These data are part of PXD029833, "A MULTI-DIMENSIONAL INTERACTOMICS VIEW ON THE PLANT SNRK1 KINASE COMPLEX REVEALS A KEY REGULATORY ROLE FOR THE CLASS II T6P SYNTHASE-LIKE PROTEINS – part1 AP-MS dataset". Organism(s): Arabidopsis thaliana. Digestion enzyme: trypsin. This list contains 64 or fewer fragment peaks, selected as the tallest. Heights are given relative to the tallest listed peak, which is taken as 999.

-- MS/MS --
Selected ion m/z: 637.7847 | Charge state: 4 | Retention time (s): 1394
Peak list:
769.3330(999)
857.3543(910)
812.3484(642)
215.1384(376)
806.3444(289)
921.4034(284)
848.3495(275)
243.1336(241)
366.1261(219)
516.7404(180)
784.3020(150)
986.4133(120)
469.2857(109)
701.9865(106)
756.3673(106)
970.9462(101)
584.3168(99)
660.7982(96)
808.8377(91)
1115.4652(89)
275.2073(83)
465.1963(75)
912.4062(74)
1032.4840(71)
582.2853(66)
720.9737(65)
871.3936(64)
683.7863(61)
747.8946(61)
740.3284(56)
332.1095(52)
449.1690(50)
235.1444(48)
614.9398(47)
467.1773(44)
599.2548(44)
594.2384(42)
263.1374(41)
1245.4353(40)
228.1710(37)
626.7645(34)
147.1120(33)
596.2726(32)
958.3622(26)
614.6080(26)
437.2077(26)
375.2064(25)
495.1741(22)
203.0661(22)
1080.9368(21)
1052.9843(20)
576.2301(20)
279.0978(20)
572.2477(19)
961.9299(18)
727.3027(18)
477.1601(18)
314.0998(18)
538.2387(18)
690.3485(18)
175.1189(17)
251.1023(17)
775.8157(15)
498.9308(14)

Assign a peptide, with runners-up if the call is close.
IESDYVKPSYGGHEDDGDDGHKK - 0.99

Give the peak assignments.
y1 at 147.1120, SD internal at 203.0661, a2 at 215.1384, VK internal at 228.1710, y4++ at 235.1444, b2 at 243.1336, SY internal at 251.1023, YV internal at 263.1374, y2 at 275.2073, DY internal at 279.0978, ESD-H2O internal at 314.0998, ESD internal at 332.1095, SDYV internal at 465.1963, y4 at 469.2857, ESDY internal at 495.1741, y5 at 584.3168, PSYGGH internal at 599.2548, y17+++ at 614.6080, y17+++ isotope at 614.9398, y11++ at 626.7645, y13++ at 683.7863, y19+++ at 701.9865, y20+++ at 740.3284, y7 at 756.3673, y21+++ at 769.3330, y15++ at 808.8377, y22+++ at 812.3484, y16-H2O++ at 848.3495, y16++ at 857.3543, y8 at 871.3936, y17-H2O++ at 912.4062, y17++ at 921.4034, y18-H2O++ at 961.9299, y18++ at 970.9462, y9 at 986.4133, y10 at 1115.4652

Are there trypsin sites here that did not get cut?
The chain stayed uncut after K22, which makes 1.